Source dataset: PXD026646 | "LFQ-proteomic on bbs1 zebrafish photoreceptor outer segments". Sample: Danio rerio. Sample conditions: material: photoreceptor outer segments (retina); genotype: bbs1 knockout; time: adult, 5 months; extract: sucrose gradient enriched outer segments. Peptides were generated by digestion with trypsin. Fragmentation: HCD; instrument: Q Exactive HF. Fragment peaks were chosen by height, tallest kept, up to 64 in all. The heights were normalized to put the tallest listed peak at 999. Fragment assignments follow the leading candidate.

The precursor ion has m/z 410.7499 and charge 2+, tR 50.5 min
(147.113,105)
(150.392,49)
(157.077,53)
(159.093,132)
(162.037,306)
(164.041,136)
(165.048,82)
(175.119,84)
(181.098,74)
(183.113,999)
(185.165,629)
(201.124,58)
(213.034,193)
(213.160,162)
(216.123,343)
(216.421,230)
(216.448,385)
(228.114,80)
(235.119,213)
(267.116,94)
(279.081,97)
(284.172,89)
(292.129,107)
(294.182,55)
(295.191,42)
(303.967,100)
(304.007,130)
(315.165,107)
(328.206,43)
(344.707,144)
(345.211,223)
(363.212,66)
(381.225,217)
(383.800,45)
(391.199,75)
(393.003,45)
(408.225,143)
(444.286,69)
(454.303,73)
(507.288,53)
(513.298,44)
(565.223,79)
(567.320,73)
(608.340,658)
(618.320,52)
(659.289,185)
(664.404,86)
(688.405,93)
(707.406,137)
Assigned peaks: 147.113 -> y1, 185.165 -> a2, 213.160 -> b2, 294.182 -> y2, 315.165 -> internal TVN, 391.199 -> y3-NH3, 408.225 -> y3, 507.288 -> y4, 608.340 -> y5, 707.406 -> y6
Suggested sequence: LVTVNFK (99%)
Elemental formula: C39H65N9O10; Calculated mass: 819.4854 Da; Matched intensity: 27%; From protein: Phosphatidylinositol transfer protein alpha isoform (pitpnaa, Q803U3); Taxon: Danio rerio; Neutral mass: 819.485 Da